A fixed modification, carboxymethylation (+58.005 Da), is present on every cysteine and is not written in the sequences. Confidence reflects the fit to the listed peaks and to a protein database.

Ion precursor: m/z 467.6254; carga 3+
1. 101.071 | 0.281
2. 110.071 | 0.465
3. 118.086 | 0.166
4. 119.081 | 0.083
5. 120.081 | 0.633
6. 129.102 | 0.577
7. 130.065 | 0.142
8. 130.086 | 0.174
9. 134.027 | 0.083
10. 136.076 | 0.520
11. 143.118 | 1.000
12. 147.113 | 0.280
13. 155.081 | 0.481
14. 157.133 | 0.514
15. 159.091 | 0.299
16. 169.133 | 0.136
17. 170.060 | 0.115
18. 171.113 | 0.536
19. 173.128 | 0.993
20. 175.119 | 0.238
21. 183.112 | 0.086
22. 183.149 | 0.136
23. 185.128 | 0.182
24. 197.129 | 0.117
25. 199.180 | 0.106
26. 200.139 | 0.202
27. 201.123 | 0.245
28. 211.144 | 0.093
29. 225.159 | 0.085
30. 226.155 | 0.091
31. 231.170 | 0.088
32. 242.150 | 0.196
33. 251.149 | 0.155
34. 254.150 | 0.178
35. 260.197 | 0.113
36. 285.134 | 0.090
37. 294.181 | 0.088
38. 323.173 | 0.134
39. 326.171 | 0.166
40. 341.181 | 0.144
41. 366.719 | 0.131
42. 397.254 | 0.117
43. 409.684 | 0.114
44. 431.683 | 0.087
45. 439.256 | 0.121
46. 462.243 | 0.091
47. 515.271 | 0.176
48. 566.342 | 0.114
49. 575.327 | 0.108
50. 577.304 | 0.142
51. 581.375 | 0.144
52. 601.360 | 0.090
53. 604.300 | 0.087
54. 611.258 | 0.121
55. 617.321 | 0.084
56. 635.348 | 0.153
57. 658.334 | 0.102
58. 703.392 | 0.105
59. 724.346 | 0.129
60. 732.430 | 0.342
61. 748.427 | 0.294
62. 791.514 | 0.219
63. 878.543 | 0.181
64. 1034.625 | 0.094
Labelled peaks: y1 (147.113) | y2 (260.197) | y3 (397.254) | y5 (581.375) | y7 (791.514) | y8 (878.543) | y10 (1034.625) | y11++ (566.342) | b2 (171.113) | y1-H2O (129.102) | y1-NH3 (130.086) | a2 (143.118) | int. VPG (254.150) | int. PGVS (341.181) | Imm-H (110.071)
Proposed peptide: GIVPGVSPLALHIK (99%)
Molecular formula: C66H113N17O16 | Monoisotopic mass: 1399.8551 Da | Mass error: -0.5 ppm | Intensity explained: 32% | Cleavages seen: 9 of 13 | Taxon: Callithrix jacchus | Neutral mass: 1399.854 Da | Order not fixed by the main ion series: G1-I2, G5-V6, P8-L9, A10-L11

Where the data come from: Species listed for the study: Callithrix jacchus and Mus musculus. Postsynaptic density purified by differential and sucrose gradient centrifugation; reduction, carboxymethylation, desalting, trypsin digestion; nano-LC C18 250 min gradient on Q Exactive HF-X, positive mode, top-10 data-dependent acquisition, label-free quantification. Sample details: health: normal; time: adult; extract: postsynaptic density fraction. Digested with trypsin. The peptide ions were fragmented by HCD; the mass spectrometer was Q Exactive HF-X.